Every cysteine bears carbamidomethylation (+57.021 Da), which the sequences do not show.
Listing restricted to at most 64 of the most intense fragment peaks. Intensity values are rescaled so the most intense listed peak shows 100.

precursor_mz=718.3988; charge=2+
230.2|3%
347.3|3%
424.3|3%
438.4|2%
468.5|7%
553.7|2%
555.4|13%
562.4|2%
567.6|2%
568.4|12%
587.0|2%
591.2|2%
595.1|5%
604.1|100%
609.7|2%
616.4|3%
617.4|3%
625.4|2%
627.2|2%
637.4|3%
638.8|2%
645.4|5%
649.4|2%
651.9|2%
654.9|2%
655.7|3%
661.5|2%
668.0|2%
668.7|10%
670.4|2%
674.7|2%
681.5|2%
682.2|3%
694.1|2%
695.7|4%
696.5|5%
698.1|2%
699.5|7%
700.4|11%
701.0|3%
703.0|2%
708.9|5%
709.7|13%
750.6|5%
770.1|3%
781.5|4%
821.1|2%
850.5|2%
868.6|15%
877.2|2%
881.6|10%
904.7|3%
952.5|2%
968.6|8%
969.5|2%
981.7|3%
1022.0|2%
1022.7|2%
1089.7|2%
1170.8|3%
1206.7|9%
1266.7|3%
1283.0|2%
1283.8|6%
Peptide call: NDPQLSLISAMIK[Label:13C(6)] 99%
Molecular formula: C56[13C]6H108N16O20S
Calculated monoisotopic mass: 1434.7848 Da
Error: -1.2 ppm
Cleavages seen: 9 of 12
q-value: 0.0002
From protein: Signal transducing adapter molecule 1 (Stam, P70297)
Position in protein: 121-133
Species: Mus musculus
Marked peaks:
- y4, 468.5
- y5, 555.4
- y7, 781.5
- y8, 868.6
- y9, 981.7
- y11, 1206.7
- y11++, 604.1
- y12++, 661.5
- b2, 230.2
- b5, 568.4
- b8, 881.6
- b9, 968.6
- b11, 1170.8
- b12, 1283.8
- y8-H2O, 850.5
- b4-NH3, 438.4
- b6-H2O, 637.4
- b12-NH3, 1266.7
- precursor-H2O++, 709.7
- b9 isotope, 969.5

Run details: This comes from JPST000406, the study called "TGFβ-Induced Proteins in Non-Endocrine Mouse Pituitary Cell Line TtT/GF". The sample was prepared from Mus musculus. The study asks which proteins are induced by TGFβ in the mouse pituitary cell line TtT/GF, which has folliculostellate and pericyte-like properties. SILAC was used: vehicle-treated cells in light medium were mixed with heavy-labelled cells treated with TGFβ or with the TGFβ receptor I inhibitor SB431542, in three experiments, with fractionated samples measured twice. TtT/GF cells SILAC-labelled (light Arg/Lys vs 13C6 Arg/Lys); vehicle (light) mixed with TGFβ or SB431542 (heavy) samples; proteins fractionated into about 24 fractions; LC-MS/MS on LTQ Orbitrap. Experimental condition: strain: TtT/GF; material: cultured cells; silac mix: vehicle (light) and SB431542 TGFβ receptor I inhibitor (heavy); fraction: fraction 24. Proteins were digested with trypsin. For these measurements the instrument was LTQ Orbitrap. Fragment tolerance: 0.5 m/z.